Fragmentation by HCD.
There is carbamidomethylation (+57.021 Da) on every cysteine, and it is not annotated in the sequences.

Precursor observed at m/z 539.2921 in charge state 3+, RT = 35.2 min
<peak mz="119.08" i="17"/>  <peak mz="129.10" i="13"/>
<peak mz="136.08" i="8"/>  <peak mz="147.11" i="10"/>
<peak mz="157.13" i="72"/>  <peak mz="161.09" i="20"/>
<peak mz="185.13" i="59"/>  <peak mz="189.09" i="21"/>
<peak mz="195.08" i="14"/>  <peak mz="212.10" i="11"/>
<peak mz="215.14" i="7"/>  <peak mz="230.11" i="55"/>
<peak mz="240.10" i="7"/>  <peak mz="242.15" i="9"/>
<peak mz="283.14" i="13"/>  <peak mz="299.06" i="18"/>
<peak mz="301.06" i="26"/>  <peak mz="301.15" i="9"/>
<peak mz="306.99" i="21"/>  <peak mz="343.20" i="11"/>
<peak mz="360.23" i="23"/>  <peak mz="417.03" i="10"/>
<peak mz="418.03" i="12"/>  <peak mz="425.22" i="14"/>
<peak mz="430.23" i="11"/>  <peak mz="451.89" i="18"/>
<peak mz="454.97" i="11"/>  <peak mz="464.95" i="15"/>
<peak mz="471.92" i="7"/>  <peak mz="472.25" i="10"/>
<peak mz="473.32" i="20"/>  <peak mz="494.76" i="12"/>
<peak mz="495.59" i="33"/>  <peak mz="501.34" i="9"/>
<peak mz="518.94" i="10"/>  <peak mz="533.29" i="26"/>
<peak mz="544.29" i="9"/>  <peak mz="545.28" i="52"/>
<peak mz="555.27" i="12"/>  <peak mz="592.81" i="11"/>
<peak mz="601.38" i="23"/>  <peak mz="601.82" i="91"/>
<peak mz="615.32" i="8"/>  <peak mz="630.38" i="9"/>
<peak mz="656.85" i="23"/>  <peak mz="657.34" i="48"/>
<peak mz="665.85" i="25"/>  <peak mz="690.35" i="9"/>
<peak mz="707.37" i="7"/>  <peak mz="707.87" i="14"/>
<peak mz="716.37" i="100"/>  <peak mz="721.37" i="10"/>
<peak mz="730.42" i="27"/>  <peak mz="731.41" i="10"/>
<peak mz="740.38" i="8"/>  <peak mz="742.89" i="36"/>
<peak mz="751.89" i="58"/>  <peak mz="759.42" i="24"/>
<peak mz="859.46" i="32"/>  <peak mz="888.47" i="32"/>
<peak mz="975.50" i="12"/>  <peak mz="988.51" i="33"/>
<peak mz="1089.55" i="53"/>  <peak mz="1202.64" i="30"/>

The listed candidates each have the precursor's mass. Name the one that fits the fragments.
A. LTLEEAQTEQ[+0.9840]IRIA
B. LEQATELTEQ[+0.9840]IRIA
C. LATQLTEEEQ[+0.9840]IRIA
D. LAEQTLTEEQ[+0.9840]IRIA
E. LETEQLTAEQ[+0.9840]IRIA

The answer is C. Matched b and y ions: 6 for A, 4 for B, 15 for C, 8 for D and 4 for E.

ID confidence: fairly confident
Marked peaks: 157.13 a2, 185.13 b2, 215.14 LT internal, 301.15 ATQ internal, 343.20 TQL internal, 430.23 y7^2, 472.25 QLTE internal, 494.76 y8^2, 533.29 p-H2O^3, 545.28 y9^2, 592.81 y10-H2O^2, 601.38 y5, 601.82 y10^2, 656.85 y11-H2O^2, 657.34 y11-NH3^2, 665.85 y11^2, 707.37 b12^2, 707.87 y12-NH3^2, 716.37 y12^2, 730.42 y6, 742.89 y13-H2O^2, 751.89 y13^2, 859.46 y7, 988.51 y8, 1089.55 y9, 1202.64 y10